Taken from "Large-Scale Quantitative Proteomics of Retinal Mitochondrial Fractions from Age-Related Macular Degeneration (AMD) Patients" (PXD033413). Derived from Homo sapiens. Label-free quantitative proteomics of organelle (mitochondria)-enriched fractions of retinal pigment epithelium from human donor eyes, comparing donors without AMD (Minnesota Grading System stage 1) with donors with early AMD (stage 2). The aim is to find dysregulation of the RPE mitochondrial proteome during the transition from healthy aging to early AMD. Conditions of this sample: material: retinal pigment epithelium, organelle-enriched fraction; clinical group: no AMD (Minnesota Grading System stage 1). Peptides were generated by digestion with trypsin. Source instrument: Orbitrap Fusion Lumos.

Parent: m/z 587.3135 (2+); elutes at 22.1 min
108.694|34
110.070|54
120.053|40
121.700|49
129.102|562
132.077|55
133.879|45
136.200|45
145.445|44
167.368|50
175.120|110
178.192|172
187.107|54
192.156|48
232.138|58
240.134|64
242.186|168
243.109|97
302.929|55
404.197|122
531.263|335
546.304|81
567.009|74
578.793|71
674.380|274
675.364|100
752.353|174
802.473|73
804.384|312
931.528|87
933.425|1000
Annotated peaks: y1 (175.120), b2 (242.186), y4 (546.304), prec-NH3++ (578.793), y6 (804.384)
Possible sequences:
1. KLQEENKER: highly likely, 90%
PTMs: none; Formula: C48H84N16O18; Monoisotopic mass: 1172.6149 Da; Share of listed intensity explained: 16%; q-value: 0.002; Protein match: Axonemal dynein light chain domain-containing protein 1 (AXDND1, Q5T1B0); Position in protein: 859-867; Protein's organism: Homo sapiens; Neutral mass: 1172.612 Da